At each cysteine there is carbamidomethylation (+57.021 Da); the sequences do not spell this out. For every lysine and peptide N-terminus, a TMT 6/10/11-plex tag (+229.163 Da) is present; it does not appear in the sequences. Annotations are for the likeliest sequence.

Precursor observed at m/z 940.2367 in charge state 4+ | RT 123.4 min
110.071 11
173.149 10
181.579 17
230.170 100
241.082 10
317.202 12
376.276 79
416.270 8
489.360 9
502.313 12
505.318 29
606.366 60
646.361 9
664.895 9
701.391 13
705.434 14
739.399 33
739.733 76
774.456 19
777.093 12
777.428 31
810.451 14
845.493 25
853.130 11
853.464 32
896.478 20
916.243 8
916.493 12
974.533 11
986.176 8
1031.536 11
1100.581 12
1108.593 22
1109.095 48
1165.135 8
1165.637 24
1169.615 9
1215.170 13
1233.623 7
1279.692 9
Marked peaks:
y1 +K	376.28
y2 +E	505.32
y3 +T	606.37
y4 +V	705.43
b1 +S	317.20
b2 +V	416.27
b4 +TE	646.36
b5(2+) +K	502.31
b8(2+) +PVE	664.90
b16(2+)	1108.59
b16(3+)	739.40
b17(2+) +L	1165.14
b17(3+)	777.09
b19(3+) +VE	853.13
y5-98	774.46
y6-98	845.49
y7-98	974.53
intact tag	230.17
b16(3+) M+1	739.73
b17(3+) M+1	777.43
b16(2+) M+1	1109.10
Best candidate: SVTEKPVEVERSATEDLVEEEAS(ph)VTEK (prob. 99%)
Mods: phosphorylation on S23
Molecular formula: C149[13C]12H269N35[15N]3O61P
Matched intensity: 72%
Bonds covered: 12 of 26
Source protein: Antigen 332, DBL-like protein (PF3D7_1149000, Q8IHN4)
Measured neutral mass: 3756.918 Da

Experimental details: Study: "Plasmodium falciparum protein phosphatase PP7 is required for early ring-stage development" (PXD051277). The sample was prepared from Plasmodium falciparum 3D7. Proteins were digested with trypsin. The mass spectrometer used was Orbitrap Eclipse, with HCD as the fragmentation method.